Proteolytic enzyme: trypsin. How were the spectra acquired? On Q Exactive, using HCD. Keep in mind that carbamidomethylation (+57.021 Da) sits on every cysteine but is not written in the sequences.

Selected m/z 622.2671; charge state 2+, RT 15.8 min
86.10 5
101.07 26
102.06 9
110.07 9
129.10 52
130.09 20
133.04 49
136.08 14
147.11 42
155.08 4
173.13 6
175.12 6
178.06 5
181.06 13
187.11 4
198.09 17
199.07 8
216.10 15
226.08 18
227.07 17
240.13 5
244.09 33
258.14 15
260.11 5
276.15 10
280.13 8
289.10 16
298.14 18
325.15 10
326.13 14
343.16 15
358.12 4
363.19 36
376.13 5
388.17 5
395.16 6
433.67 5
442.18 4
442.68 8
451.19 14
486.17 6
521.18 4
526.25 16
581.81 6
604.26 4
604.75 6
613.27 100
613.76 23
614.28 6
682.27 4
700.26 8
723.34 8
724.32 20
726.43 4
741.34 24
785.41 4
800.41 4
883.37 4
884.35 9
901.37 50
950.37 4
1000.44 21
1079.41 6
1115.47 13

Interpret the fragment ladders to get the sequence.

Converting the precursor at m/z 622.2671 (2+) to neutral mass gives 1242.520 Da.

y-ion series, C-terminus onward, starting at 19.018 (water plus a proton):
y1 147.11: +128.09 = K
y2 276.15: +129.04 = E
y3 363.19: +87.04 = S
y4 526.25: +163.06 = Y
y6 741.34: +215.09 = possibly N + T, or Q + S
y7 901.37: +160.03 = C(+57.02)
y8 1000.44: +99.07 = V
y9 1115.47: +115.03 = D
Gap from the last y ion to MH+: 128.06 = Q

b ions: N-terminus first, starting mass one proton (1.007):
b2 244.09: +243.08 = possibly D + Q, or E + N, or G + W
b3 343.16: +99.07 = V

Partial sequence: QDVC[215.09 Da]YSEK.

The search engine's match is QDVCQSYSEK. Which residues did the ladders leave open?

215.09: QS, 215.091 by calculation
Its calculated mass is 1242.519 Da, and the precursor gives 1242.520.

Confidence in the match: 99%
Explained peaks: a1 (101.07) | E immonium (102.06) | y1-H2O (129.10) | y1-NH3 (130.09) | C(cam) immonium (133.04) | Y immonium (136.08) | y1 (147.11) | a2 (216.10) | b2-H2O (226.08) | b2-NH3 (227.07) | b2 (244.09) | y2-H2O (258.14) | int VC (260.11) | y2 (276.15) | int CQ (289.10) | y5-H2O 2+ (298.14) | b3-H2O (325.15) | b3-NH3 (326.13) | b3 (343.16) | int CQS-H2O (358.12) | y3 (363.19) | int CQS (376.13) | int VCQ (388.17) | y7-H2O 2+ (442.18) | y7-NH3 2+ (442.68) | y7 2+ (451.19) | b4-NH3 (486.17) | y4 (526.25) | p-H2O 2+ (613.27) | y6-NH3 (724.32) | y6 (741.34) | y7-H2O (883.37) | y7-NH3 (884.35) | y7 (901.37) | b8-H2O (950.37) | y8 (1000.44) | b9-H2O (1079.41) | y9 (1115.47)